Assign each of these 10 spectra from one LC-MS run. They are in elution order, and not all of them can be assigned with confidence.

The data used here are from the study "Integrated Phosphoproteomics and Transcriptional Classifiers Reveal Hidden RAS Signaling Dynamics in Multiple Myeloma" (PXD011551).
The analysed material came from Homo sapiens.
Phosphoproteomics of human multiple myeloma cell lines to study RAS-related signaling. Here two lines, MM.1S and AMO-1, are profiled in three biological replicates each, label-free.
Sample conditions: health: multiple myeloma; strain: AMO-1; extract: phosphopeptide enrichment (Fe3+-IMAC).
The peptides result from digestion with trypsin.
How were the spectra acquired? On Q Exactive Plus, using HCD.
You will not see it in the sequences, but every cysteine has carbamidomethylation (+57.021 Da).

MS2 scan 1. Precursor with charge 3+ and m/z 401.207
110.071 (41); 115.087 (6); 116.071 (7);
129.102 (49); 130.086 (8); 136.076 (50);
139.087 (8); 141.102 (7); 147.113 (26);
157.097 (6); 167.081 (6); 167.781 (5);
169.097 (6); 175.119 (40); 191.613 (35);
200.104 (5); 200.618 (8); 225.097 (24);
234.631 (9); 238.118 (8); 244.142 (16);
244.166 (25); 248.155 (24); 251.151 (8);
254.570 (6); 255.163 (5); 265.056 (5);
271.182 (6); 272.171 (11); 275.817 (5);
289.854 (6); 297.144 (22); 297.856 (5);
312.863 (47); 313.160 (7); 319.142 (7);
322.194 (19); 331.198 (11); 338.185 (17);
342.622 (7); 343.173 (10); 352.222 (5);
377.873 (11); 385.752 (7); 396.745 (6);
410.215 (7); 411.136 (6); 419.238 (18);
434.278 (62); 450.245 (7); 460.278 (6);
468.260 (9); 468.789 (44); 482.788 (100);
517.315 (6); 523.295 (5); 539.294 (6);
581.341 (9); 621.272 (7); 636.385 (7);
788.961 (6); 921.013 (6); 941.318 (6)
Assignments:
| m/z | ion |
|---|---|
| 147.113 | y1+ |
| 244.166 | y2+ |
| 331.198 | y3+ |
| 468.260 | y4+ |
| 234.631 | y4++ |
| 581.341 | y5+ |
| 244.142 | b2+ |
| 411.136 | b3+ |
| 621.272 | b5+ |
| 129.102 | y1-H2O+ |
| 130.086 | y1-NH3+ |
| 157.097 | y3-H2O++ |
| 450.245 | y4-H2O+ |
| 313.160 | b3-H3PO4+ |
| 410.215 | b4-H3PO4+ |
| 523.295 | b5-H3PO4+ |
| 636.385 | b6-H3PO4+ |
| 338.185 | internal IHS |
| 110.071 | H immonium |
ID: SRS(ph)PIIHSPK
Confidence in the match: almost certain, 98%
Calculated monoisotopic mass: 1200.6016 Da | Stretches of unproven order: S1-R2, P4-I5

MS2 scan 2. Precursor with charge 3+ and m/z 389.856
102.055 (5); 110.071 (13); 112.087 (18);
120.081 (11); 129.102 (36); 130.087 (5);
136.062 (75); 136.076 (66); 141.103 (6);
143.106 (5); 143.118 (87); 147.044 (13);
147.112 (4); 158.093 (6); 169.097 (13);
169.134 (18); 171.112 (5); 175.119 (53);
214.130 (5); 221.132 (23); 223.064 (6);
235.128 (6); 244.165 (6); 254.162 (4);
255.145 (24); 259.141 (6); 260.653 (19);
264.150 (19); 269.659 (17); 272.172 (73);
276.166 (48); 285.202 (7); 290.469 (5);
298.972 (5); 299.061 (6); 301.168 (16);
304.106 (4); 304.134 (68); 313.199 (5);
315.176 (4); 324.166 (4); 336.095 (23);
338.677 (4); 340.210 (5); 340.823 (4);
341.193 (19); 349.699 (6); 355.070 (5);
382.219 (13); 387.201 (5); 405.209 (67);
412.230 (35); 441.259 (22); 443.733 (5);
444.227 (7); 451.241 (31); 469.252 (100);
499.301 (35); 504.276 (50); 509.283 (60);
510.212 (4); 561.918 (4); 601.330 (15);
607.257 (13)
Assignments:
| m/z | ion |
|---|---|
| 175.119 | y1+ |
| 276.166 | y2+ |
| 405.209 | y3+ |
| 504.276 | y4+ |
| 601.330 | y5+ |
| 301.168 | y5++ |
| 214.130 | b2+ |
| 313.199 | b3+ |
| 158.093 | y1-NH3+ |
| 259.141 | y2-NH3+ |
| 387.201 | y3-H2O+ |
| 382.219 | b4-H3PO4+ |
| 469.252 | b5-H3PO4+ |
| 235.128 | b5-H3PO4++ |
| 285.202 | a3+ |
| 102.055 | E immonium |
| 112.087 | R-NH3 immonium |
ID: RGVS(ph)SPVETR
Confidence in the match: about even, 60%
Not ruled out: RGVSS(ph)PVETR (about even, 40%)
The site of the modification is ambiguous.

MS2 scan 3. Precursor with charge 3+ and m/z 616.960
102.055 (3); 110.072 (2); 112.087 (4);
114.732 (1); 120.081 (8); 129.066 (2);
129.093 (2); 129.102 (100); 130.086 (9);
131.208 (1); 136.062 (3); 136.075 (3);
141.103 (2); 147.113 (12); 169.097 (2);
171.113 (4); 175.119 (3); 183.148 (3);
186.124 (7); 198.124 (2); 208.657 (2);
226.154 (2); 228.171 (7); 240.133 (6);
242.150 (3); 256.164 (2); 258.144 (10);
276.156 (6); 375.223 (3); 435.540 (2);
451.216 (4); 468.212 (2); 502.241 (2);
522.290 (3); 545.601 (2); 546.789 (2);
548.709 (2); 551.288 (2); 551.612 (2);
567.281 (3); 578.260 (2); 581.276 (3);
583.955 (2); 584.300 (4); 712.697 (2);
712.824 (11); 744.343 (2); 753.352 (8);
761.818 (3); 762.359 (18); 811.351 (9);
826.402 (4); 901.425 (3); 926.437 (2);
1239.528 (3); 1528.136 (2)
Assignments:
| m/z | ion |
|---|---|
| 147.113 | y1+ |
| 276.156 | y2+ |
| 375.223 | y3+ |
| 522.290 | y4+ |
| 926.437 | y8+ |
| 761.818 | y13++ |
| 811.351 | y14++ |
| 228.171 | b2+ |
| 129.102 | y1-H2O+ |
| 130.086 | y1-NH3+ |
| 258.144 | y2-H2O+ |
| 1239.528 | y11-H3PO4+ |
| 712.824 | y13-H3PO4++ |
| 762.359 | y14-H3PO4++ |
| 826.402 | y15-H3PO4++ |
| 584.300 | parent-H3PO4+++ |
| 102.055 | E immonium |
| 120.081 | F immonium |
ID: VKVGKEDS(ph)SSTEFVEK
Confidence in the match: about even, 55%
Not ruled out: VKVGKEDSSS(ph)TEFVEK (less likely, 20%); VKVGKEDSS(ph)STEFVEK (less likely, 15%); VKVGKEDSSST(ph)EFVEK (less likely, 10%)
The site of the modification is ambiguous.

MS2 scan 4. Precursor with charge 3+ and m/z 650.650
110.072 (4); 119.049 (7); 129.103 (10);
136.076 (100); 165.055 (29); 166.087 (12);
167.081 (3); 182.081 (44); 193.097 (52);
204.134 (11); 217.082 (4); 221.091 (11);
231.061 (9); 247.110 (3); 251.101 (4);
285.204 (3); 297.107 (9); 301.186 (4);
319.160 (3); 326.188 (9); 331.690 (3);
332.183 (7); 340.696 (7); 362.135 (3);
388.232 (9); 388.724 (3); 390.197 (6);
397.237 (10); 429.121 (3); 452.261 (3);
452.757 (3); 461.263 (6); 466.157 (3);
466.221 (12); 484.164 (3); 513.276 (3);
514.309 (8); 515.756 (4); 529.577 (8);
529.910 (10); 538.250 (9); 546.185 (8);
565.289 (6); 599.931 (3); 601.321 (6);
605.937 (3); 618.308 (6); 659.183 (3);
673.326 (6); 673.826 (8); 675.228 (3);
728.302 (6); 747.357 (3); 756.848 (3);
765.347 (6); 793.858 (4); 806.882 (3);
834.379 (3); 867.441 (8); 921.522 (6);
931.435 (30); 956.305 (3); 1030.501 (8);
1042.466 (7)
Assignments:
| m/z | ion |
|---|---|
| 204.134 | y2+ |
| 319.160 | y3+ |
| 390.197 | y4+ |
| 618.308 | y6+ |
| 747.357 | y7+ |
| 834.379 | y8+ |
| 931.435 | y9+ |
| 466.221 | y9++ |
| 285.204 | b2+ |
| 129.103 | y1-H2O+ |
| 1042.466 | y10-NH3+ |
| 452.261 | b4-NH3+ |
| 340.696 | b6-H3PO4++ |
| 397.237 | b7-H3PO4++ |
| 921.522 | b8-H3PO4+ |
| 461.263 | b8-H3PO4++ |
ID: RKPSQT(ph)LQPSEDLADGK
Confidence in the match: about even, 60%
Not ruled out: RKPS(ph)QTLQPSEDLADGK (less likely, 35%)
The site of the modification is ambiguous.

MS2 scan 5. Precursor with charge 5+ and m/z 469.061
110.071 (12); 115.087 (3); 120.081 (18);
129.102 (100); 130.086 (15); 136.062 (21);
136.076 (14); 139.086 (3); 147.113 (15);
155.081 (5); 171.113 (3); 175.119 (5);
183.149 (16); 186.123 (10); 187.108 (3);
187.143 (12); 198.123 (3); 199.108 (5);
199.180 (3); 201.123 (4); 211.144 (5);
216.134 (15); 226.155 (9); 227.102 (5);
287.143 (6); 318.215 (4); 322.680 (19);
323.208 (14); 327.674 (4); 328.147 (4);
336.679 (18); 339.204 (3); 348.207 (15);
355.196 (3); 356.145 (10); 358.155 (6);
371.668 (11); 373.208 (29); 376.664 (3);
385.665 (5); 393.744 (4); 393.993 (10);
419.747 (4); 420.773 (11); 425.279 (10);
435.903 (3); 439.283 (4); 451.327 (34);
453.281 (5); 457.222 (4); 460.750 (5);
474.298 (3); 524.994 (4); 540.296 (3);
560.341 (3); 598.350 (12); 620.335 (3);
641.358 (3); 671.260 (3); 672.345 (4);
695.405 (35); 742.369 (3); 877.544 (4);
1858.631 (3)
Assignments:
| m/z | ion |
|---|---|
| 147.113 | y1+ |
| 373.208 | y3+ |
| 187.108 | y3++ |
| 598.350 | y5+ |
| 695.405 | y6+ |
| 348.207 | y6++ |
| 560.341 | y10++ |
| 216.134 | b2+ |
| 671.260 | b5+ |
| 385.665 | b6++ |
| 129.102 | y1-H2O+ |
| 130.086 | y1-NH3+ |
| 355.196 | y3-H2O+ |
| 339.204 | y6-H2O++ |
| 198.123 | b2-H2O+ |
| 199.108 | b2-NH3+ |
| 287.143 | b5-H3PO4++ |
| 672.345 | b6-H3PO4+ |
| 336.679 | b6-H3PO4++ |
| 376.664 | b6-H2O++ |
| 323.208 | internal PPK |
| 453.281 | internal PGLGK |
ID: SKS(ph)CKVPGLGKPLTLPPKPEK
Confidence in the match: more likely than not, 80%
Not ruled out: S(ph)KSCKVPGLGKPLTLPPKPEK (less likely, 5%)
The site of the modification is ambiguous.

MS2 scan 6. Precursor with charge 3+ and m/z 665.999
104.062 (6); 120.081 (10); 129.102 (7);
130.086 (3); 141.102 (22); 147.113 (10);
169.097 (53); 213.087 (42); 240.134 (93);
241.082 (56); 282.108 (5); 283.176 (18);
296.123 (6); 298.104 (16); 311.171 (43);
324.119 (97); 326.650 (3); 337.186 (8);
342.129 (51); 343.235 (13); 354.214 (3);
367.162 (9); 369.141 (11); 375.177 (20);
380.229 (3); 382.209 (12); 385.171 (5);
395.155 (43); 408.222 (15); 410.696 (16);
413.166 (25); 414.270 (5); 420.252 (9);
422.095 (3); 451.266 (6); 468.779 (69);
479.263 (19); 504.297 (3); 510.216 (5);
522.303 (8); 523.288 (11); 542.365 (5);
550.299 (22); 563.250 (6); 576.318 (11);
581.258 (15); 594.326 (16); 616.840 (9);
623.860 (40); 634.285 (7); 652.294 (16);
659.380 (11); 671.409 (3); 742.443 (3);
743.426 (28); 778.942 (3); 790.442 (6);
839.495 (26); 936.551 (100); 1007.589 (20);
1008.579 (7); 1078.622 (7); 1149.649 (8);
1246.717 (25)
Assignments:
| m/z | ion |
|---|---|
| 147.113 | y1+ |
| 343.235 | y3+ |
| 414.270 | y4+ |
| 542.365 | y5+ |
| 671.409 | y6+ |
| 742.443 | y7+ |
| 839.495 | y8+ |
| 420.252 | y8++ |
| 936.551 | y9+ |
| 468.779 | y9++ |
| 1007.589 | y10+ |
| 504.297 | y10++ |
| 1078.622 | y11+ |
| 1149.649 | y12+ |
| 1246.717 | y13+ |
| 623.860 | y13++ |
| 659.380 | y14++ |
| 743.426 | y16++ |
| 778.942 | y17++ |
| 129.102 | y1-H2O+ |
| 130.086 | y1-NH3+ |
| 241.082 | b2-H3PO4+ |
| 342.129 | b3-H3PO4+ |
| 422.095 | b3-H2O+ |
| 413.166 | b4-H3PO4+ |
| 510.216 | b5-H3PO4+ |
| 581.258 | b6-H3PO4+ |
| 652.294 | b7-H3PO4+ |
| 141.102 | internal AP-CO |
| 169.097 | internal AP |
| 240.134 | internal APA |
| 311.171 | internal APAA |
| 337.186 | internal PAAP |
| 408.222 | internal PAAPA |
| 479.263 | internal PAAPAA |
| 523.288 | internal PPAEK |
| 594.326 | internal PPAEKA |
ID: (ac)-S(ph)ETAPAAPAAAPPAEKAPVK
Confidence in the match: highly likely, 95%
Calculated monoisotopic mass: 1994.9714 Da | Stretches of unproven order: S1-T3, P5-A6, P18-V19

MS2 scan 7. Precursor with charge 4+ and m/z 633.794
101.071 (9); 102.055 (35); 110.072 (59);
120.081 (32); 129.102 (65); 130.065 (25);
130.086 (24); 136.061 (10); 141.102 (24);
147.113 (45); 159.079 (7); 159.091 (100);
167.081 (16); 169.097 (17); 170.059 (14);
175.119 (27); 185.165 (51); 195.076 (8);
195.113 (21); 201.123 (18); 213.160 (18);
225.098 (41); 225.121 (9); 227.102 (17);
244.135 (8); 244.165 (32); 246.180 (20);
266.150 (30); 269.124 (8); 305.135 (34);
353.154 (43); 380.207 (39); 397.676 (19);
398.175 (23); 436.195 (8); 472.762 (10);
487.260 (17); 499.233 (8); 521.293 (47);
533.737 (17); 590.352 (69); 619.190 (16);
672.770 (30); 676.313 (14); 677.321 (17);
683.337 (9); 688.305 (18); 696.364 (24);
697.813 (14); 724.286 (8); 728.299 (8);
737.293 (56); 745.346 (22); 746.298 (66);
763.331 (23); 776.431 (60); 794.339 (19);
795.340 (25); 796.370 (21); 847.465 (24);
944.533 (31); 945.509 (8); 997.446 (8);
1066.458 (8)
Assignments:
| m/z | ion |
|---|---|
| 147.113 | y1+ |
| 246.180 | y2+ |
| 590.352 | y6+ |
| 776.431 | y7+ |
| 847.465 | y8+ |
| 472.762 | y9++ |
| 521.293 | y10++ |
| 225.098 | b2+ |
| 353.154 | b3+ |
| 269.124 | b5++ |
| 763.331 | b7+ |
| 997.446 | b9+ |
| 499.233 | b9++ |
| 746.298 | b13++ |
| 129.102 | y1-H2O+ |
| 130.086 | y1-NH3+ |
| 380.207 | y7-NH3++ |
| 1066.458 | b10-H3PO4+ |
| 533.737 | b10-H3PO4++ |
| 672.770 | b12-H2O++ |
| 737.293 | b13-H2O++ |
| 141.102 | internal PA-CO |
| 169.097 | internal PA |
| 185.165 | internal IV-CO |
| 195.113 | internal PP |
| 201.123 | internal SI |
| 213.160 | internal IV |
| 227.102 | internal PE |
| 266.150 | internal PPA |
| 101.071 | Q immonium |
| 102.055 | E immonium |
| 110.072 | H immonium |
| 159.091 | W immonium |
ID: HSQPSPEPHS(ph)PTEPPAWGSSIVK
Confidence in the match: highly likely, 90%
Calculated monoisotopic mass: 2531.1482 Da | Stretches of unproven order: H1-S2, P4-S5, P6-E7, P8-H9, S10-E13, G18-I21

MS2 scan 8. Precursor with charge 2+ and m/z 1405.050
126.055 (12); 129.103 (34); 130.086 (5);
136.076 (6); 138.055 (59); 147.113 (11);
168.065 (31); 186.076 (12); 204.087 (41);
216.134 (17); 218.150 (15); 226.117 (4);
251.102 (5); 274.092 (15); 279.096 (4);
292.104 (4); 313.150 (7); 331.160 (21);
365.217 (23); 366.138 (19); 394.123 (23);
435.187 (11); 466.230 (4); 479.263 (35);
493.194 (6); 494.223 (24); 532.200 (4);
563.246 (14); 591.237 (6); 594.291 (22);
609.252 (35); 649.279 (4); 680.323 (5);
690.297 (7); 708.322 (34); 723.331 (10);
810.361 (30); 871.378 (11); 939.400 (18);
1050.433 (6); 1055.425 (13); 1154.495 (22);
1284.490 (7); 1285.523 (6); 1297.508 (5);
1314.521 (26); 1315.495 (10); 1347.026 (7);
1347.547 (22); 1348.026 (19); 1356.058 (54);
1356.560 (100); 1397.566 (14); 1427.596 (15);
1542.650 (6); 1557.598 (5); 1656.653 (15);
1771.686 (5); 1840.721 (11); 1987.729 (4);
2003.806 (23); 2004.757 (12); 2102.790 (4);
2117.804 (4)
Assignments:
| m/z | ion |
|---|---|
| 147.113 | y1+ |
| 218.150 | y2+ |
| 365.217 | y3+ |
| 479.263 | y4+ |
| 594.291 | y5+ |
| 723.331 | y6+ |
| 810.361 | y7+ |
| 939.400 | y8+ |
| 1154.495 | y10+ |
| 1314.521 | y11+ |
| 1427.596 | y12+ |
| 1542.650 | y13+ |
| 1656.653 | y14+ |
| 1771.686 | y15+ |
| 216.134 | b2+ |
| 331.160 | b3+ |
| 494.223 | b4+ |
| 609.252 | b5+ |
| 708.322 | b6+ |
| 871.378 | b7+ |
| 129.103 | y1-H2O+ |
| 130.086 | y1-NH3+ |
| 1050.433 | y9-NH3+ |
| 1297.508 | y11-NH3+ |
| 1840.721 | y16-H3PO4+ |
| 2003.806 | y17-H3PO4+ |
| 313.150 | b3-H2O+ |
| 591.237 | b5-H2O+ |
| 690.297 | b6-H2O+ |
| 1055.425 | b9-H3PO4+ |
| 1284.490 | b11-H3PO4+ |
| 1397.566 | b12-H3PO4+ |
| 1557.598 | b13-H3PO4+ |
| 2117.804 | b18-H3PO4+ |
| 466.230 | a4+ |
| 680.323 | a6+ |
| 1356.058 | parent-H3PO4++ |
| 251.102 | internal DY-CO |
| 279.096 | internal DY |
| 394.123 | internal DYD |
| 493.194 | internal DYDV |
| 136.076 | Y immonium |
| 1356.560 | parent-H3PO4++ isotope |
ID: SKDYDVYS(ph)DNDICSQESEDNFAK
Confidence in the match: almost certain, 99%
Calculated monoisotopic mass: 2808.0746 Da | Stretches of unproven order: S1-K2, S14-Q15

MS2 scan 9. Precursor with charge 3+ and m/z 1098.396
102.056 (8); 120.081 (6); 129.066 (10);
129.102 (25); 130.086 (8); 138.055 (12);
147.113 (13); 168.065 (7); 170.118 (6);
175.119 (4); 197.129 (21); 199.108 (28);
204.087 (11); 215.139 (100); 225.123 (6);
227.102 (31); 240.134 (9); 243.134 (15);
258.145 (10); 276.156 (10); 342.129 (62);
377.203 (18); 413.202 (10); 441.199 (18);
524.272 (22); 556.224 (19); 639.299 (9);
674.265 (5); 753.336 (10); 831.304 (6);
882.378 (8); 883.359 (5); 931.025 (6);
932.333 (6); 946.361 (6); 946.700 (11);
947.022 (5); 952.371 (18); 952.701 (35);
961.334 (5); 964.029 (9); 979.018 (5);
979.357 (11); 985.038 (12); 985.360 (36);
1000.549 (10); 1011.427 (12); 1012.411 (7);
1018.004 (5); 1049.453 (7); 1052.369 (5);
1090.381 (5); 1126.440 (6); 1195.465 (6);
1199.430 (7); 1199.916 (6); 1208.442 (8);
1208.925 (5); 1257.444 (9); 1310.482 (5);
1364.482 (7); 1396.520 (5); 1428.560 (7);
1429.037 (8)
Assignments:
| m/z | ion |
|---|---|
| 147.113 | y1+ |
| 276.156 | y2+ |
| 377.203 | y3+ |
| 524.272 | y4+ |
| 639.299 | y5+ |
| 753.336 | y6+ |
| 882.378 | y7+ |
| 1011.427 | y8+ |
| 243.134 | b2+ |
| 129.102 | y1-H2O+ |
| 130.086 | y1-NH3+ |
| 258.145 | y2-H2O+ |
| 1195.465 | y10-H3PO4+ |
| 1199.430 | y19-H3PO4++ |
| 225.123 | b2-H2O+ |
| 102.056 | a1+ |
| 215.139 | a2+ |
| 342.129 | internal PED |
| 441.199 | internal PEDV |
| 556.224 | internal PEDVD |
| 120.081 | F immonium |
ID: EIPEDVDM(ox)EEEKES(ph)EDS(ph)DEENDFTEK
Confidence in the match: almost certain, 99%
Calculated monoisotopic mass: 3292.1575 Da | Stretches of unproven order: E1-I2, P3-D18

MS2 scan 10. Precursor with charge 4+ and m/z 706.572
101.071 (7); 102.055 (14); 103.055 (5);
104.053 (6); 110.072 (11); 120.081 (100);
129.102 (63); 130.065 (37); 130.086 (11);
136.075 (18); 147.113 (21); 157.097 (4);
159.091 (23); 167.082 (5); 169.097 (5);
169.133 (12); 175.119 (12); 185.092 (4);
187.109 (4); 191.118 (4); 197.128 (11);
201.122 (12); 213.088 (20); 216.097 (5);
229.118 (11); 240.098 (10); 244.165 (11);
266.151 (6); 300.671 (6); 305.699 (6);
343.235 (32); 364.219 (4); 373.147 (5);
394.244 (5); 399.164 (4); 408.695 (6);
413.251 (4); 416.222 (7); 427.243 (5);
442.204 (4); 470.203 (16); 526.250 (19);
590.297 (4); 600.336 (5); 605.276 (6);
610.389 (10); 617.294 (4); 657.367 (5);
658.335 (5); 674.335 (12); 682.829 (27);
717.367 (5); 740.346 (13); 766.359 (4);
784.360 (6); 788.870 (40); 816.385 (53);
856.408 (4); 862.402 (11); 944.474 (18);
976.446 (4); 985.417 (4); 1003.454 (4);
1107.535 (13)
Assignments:
| m/z | ion |
|---|---|
| 175.119 | y1+ |
| 416.222 | y4+ |
| 590.297 | y6+ |
| 816.385 | y8+ |
| 408.695 | y8++ |
| 944.474 | y9+ |
| 1107.535 | y10+ |
| 682.829 | y12++ |
| 740.346 | y13++ |
| 788.870 | y14++ |
| 526.250 | y14+++ |
| 862.402 | y15++ |
| 784.360 | b8-H3PO4+ |
| 157.097 | internal SP-CO |
| 167.082 | internal SP-H2O |
| 169.097 | internal PA |
| 185.092 | internal SP |
| 213.088 | internal PD |
| 373.147 | internal DWA |
| 399.164 | internal PDW |
| 470.203 | internal PDWA |
| 102.055 | E immonium |
| 104.053 | M immonium |
| 120.081 | F immonium |
| 136.075 | Y immonium |
| 159.091 | W immonium |
ID: MKT(ph)PADTGFAFPDWAYKPESSPGSR
Confidence in the match: more likely than not, 75%
Not ruled out: MKTPADT(ph)GFAFPDWAYKPESSPGSR (less likely, 15%)
The site of the modification is ambiguous.